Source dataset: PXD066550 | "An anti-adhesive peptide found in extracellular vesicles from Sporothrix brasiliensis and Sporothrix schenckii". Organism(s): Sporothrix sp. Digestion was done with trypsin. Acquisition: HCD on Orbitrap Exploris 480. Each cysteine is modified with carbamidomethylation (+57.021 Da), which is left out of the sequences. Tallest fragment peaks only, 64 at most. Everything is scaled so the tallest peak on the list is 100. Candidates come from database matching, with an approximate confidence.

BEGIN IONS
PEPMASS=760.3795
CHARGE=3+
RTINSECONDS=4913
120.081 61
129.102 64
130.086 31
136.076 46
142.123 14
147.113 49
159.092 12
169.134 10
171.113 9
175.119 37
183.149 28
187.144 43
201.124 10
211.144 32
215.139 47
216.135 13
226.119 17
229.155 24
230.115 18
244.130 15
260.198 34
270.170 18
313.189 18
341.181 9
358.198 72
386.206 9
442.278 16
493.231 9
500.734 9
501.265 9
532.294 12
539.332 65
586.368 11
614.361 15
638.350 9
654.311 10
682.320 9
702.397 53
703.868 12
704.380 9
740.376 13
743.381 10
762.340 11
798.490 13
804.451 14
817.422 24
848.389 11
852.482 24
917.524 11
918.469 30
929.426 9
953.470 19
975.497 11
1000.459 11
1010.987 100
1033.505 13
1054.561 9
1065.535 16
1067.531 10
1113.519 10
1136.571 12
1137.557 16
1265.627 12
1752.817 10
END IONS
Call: LTPSKPMCVEAFTDYPPLGR
Probability: 0.99
Mods: only the fixed ones; Chemical formula: C102H159N25O30S2; Theoretical neutral mass: 2278.1126 Da; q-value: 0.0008; Measured neutral mass: 2278.117 Da
Peak identities: y1 (175.119), y4 (442.278), y5 (539.332), y5^2 (270.170), y6 (702.397), y7 (817.422), y8 (918.469), y9 (1065.535), y10 (1136.571), y11 (1265.627), y15 (1752.817), b2 (215.139), a2 (187.144), internal PSK (313.189), Imm-F (120.081), Imm-Y (136.076)